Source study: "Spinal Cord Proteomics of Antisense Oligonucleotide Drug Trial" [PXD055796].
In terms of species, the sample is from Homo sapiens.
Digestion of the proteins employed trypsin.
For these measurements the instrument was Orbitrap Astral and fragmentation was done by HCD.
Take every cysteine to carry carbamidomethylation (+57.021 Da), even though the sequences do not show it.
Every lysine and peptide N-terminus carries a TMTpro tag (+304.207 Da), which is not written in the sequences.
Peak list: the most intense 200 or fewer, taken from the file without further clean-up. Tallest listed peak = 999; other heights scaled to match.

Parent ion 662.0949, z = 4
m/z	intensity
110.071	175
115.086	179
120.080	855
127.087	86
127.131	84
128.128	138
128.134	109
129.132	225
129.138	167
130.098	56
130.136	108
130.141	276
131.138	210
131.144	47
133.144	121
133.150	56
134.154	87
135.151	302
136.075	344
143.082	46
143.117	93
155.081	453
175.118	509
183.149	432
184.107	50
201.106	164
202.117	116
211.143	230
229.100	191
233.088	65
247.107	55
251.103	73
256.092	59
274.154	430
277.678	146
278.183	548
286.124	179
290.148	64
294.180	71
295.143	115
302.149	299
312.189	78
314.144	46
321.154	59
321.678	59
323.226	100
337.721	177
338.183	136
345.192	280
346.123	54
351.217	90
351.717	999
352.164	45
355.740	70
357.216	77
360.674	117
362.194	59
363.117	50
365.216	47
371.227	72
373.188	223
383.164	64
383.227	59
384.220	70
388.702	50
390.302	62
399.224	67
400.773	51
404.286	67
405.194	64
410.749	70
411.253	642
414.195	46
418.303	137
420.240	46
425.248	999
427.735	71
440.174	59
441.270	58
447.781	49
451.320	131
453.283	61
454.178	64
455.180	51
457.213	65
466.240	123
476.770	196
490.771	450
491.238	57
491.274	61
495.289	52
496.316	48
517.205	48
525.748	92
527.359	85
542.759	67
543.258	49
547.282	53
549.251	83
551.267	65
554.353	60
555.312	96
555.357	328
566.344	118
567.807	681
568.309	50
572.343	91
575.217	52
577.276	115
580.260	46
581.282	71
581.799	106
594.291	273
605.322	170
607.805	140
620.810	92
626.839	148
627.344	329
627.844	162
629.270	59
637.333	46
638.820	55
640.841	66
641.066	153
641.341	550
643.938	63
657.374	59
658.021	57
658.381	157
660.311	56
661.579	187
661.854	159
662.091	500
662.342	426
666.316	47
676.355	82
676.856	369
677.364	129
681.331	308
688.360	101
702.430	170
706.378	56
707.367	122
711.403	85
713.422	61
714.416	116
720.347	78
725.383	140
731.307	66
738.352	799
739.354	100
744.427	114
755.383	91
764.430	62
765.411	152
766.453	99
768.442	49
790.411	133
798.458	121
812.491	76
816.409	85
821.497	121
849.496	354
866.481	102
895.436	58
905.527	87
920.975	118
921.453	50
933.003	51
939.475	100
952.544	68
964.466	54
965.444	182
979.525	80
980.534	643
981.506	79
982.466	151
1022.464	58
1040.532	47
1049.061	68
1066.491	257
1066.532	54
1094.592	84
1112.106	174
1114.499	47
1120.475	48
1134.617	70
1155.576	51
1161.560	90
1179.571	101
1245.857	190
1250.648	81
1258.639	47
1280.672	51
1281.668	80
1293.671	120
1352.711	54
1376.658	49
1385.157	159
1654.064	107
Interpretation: LHFFMPGFAPLTSR(+0.98)GSQQYR, probability 0.90
Mods: citrullination on R14
Chemical formula: C116[13C]7H182N30[15N]2O31S
Mass error: -1.5 ppm
Share of listed intensity explained: 60%
Bond coverage: 17 of 19
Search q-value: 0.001
Measured neutral mass: 2644.350 Da
Peak annotations:
b3++	351.717
b4++	425.248
imm F	120.080
y6+	738.352
b7++	567.807
b5+	980.534
b8++	641.341
b2++	278.183
y1+	175.118
parent++++	662.091
internal-PG	155.081
b5++	490.771
internal-PL-CO	183.149
parent++++ isotope	662.342
b9++	676.856
b4+	849.496
imm Y	136.075
b2+	555.357
y5+	681.331
reporter	135.151
internal-PGF	302.149
reporter	130.141
y4+	594.291
y9-NH3+	1066.491
internal-PL	211.143
reporter	129.132
internal-PGFA	373.188
reporter	131.138
internal-MP	229.100
y8-NH3+	965.444
internal-MPG	286.124
imm H	110.071
b3+	702.430
reporter	129.138
internal-MP-CO	201.106
y8+	982.466
b10++	725.383
reporter	128.128
b1+	418.303
y2+	338.183
b9++ isotope	677.364
y3+	466.240
reporter	133.144
a4+	821.497
y11+	1293.671
y6-H2O++	360.674
y4-NH3+	577.276
internal-FF	295.143
reporter	128.134
reporter	130.136
y10-NH3+	1179.571
y6+ isotope	739.354
reporter	134.154
internal-PG-CO	127.087
a2+	527.359
reporter	127.131
b8+	1281.668
internal-PLT	312.189
y6-H2O+	720.347
internal-PLT-H2O	294.180
b7+	1134.617
a5+	952.544
internal-PLTS	399.224
a1+	390.302
b5++ isotope	491.274
y2-NH3+	321.154
internal-APLT	383.227
y7+	895.436
reporter	133.150
y11-NH3++	638.820
y8-H2O+	964.466
b9+	1352.711
b7++ isotope	568.309
reporter	131.144